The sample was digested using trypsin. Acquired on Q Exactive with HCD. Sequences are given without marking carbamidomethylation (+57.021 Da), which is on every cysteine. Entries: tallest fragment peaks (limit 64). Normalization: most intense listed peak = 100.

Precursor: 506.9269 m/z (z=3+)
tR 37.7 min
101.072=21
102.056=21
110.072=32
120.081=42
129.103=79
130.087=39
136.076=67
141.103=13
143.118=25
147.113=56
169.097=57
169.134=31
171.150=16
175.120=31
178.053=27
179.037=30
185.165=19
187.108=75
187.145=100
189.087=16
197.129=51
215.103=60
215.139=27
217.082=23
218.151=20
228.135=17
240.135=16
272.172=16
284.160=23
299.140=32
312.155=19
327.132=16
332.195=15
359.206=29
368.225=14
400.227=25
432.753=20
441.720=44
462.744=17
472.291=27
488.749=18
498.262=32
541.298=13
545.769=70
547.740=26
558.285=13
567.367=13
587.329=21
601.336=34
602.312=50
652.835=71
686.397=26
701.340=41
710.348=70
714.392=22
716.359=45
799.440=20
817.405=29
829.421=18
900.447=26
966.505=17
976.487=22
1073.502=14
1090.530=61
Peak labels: y1 at 147.11, y2 at 218.15, y3 at 332.20, y5 at 558.29, y6 at 714.39, y7 at 829.42, y8 at 976.49, y8^2 at 488.75, y9 at 1090.53, y9^2 at 545.77, y10^2 at 602.31, y11^2 at 652.84, y12^2 at 710.35, b2 at 215.10, y1-H2O at 129.10, y1-NH3 at 130.09, y9-NH3 at 1073.50, y12-H2O^2 at 701.34, a2 at 187.11, immonium E at 102.06, immonium F at 120.08
Interpretation: VDTINFDRPENAK
Assignment confidence: very strong
Also possible: none found
Precursor error: +7.5 ppm; Share of listed intensity explained: 42%; Backbone bonds with an ion: 11 of 12; Precursor neutral mass: 1517.759 Da